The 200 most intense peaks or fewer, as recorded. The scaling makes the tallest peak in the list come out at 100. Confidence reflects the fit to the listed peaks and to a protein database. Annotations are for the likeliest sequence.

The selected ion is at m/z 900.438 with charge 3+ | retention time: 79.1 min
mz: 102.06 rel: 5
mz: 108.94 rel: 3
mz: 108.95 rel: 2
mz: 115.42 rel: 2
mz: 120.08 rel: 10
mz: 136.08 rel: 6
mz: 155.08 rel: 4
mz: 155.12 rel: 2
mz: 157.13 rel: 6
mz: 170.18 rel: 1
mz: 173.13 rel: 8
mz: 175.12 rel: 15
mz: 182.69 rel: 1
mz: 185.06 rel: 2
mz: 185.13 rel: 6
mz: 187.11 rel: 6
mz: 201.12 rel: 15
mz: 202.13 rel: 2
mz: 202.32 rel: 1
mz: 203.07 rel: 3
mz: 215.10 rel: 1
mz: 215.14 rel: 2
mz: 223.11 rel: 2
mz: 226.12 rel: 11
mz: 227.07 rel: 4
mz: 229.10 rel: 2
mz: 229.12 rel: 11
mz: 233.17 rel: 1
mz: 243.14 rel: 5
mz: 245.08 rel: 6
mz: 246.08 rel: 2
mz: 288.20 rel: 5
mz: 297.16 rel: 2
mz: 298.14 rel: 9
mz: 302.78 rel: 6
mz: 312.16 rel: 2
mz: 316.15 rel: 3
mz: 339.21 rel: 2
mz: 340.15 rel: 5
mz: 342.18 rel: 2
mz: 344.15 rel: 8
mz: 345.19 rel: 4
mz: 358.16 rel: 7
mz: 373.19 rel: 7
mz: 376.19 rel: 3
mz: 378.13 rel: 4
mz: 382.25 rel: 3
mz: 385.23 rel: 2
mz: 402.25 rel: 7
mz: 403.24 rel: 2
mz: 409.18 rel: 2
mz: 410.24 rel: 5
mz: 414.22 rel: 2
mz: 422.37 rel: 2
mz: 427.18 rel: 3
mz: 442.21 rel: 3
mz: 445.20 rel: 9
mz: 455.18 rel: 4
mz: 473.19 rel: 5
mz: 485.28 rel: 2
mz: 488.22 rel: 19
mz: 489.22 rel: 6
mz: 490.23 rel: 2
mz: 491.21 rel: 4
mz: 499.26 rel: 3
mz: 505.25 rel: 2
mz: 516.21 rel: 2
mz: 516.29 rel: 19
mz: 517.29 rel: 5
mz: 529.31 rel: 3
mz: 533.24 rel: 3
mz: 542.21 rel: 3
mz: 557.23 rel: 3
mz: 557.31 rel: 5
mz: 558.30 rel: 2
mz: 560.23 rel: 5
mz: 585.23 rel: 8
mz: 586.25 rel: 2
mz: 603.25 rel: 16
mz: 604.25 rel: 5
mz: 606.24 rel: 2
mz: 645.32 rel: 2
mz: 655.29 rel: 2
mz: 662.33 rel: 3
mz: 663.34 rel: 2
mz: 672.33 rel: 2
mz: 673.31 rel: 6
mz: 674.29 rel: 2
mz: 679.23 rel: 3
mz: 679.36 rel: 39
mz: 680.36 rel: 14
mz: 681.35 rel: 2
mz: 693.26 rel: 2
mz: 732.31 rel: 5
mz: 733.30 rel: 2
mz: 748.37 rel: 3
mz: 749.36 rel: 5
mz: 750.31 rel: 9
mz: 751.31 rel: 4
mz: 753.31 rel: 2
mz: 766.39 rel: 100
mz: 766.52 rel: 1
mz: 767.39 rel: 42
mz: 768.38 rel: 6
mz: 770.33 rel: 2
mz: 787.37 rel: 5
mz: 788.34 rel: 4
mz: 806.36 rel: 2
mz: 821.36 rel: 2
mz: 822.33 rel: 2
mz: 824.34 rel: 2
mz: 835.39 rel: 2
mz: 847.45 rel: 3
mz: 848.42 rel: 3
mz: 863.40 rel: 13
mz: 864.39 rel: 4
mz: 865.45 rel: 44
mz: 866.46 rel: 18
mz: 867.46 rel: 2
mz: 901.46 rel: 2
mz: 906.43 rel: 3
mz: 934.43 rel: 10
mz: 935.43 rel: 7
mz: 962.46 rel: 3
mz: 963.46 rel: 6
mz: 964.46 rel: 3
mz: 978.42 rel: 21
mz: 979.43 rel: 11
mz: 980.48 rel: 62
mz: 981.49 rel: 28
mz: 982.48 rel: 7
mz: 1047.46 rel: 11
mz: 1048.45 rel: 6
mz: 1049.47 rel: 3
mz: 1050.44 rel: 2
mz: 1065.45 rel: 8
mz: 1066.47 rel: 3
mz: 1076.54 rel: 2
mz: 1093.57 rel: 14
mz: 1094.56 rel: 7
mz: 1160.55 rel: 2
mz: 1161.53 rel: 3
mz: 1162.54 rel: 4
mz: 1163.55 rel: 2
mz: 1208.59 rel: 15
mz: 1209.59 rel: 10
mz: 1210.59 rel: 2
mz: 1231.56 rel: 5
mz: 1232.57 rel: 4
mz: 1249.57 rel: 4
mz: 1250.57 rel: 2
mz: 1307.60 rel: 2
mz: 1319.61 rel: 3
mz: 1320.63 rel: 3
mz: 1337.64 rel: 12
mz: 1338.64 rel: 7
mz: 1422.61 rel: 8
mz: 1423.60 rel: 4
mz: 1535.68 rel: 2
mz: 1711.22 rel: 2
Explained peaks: y1 = 175.12, y2 = 288.20, y3 = 402.25, y4 = 516.29, y5 = 679.36, y6 = 766.39, y7 = 865.45, y8 = 980.48, y9 = 1093.57, y10 = 1208.59, y11 = 1337.64, b2 = 185.13, b4 = 339.21, b5 = 410.24, b6 = 557.31, b8 = 787.37, b9 = 934.43, b11 = 1162.54, b12 = 1249.57, y3-NH3 = 385.23, y4-NH3 = 499.26, y5-NH3 = 662.33, y6-H2O = 748.37, y6-NH3 = 749.36, y7-H2O = 847.45, y7-NH3 = 848.42, y8-H2O = 962.46, y8-NH3 = 963.46, y9-NH3 = 1076.54, y11-NH3 = 1320.63, b12-H2O = 1231.56, a2 = 157.13, a5 = 382.25, a6 = 529.31, int. PG = 155.08, int. SL-CO = 173.13, int. DS-H2O = 185.06, int. VS = 187.11, int. SL = 201.12, int. DS = 203.07, int. DV = 215.10, int. LE-CO = 215.14, int. APG = 226.12, int. ED-H2O = 227.07, int. LD = 229.12, int. LE = 243.14, int. ED = 245.08, int. APGA = 297.16, int. LDS-H2O = 298.14, int. LDS = 316.15, int. LED-H2O = 340.15, int. NNL = 342.18, int. DLD = 344.15, int. LED = 358.16, int. PGAF = 373.19, int. DFL = 376.19, int. FDD = 378.13, int. DSLE = 445.20, int. EDLD = 473.19, int. PGAFD = 488.22, int. DDFL = 491.21, int. PGAFDD = 603.25, imm(E) = 102.06, imm(F) = 120.08, imm(Y) = 136.08, int. SL isotope = 202.13, int. ED isotope = 246.08, int. PGAFD isotope = 489.22, y4 isotope = 517.29, int. PGAFDD isotope = 604.25, y5-NH3 isotope = 663.34, y5 isotope = 680.36, y5 2nd isotope = 681.35, y6 isotope = 767.39, y7 isotope = 866.46, y7 2nd isotope = 867.46, b9 isotope = 935.43, y8-NH3 isotope = 964.46, y8 isotope = 981.49, y8 2nd isotope = 982.48, b11 isotope = 1163.55, y10 isotope = 1209.59, y10 2nd isotope = 1210.59, b12-H2O isotope = 1232.57, b12 isotope = 1250.57, y11 isotope = 1338.64
ID: IAPGAFDDFLDSLEDLDVSYNNLR
Confidence: confident
Molecular formula: C120H179N29O42
Bond coverage: 19 of 23
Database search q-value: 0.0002
Neutral mass: 2698.292 Da

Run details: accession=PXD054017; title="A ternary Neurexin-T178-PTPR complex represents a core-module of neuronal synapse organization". Species listed for the study: Mus musculus and Rattus norvegicus. Protein digestion was performed with trypsin. Fragmentation used: HCD.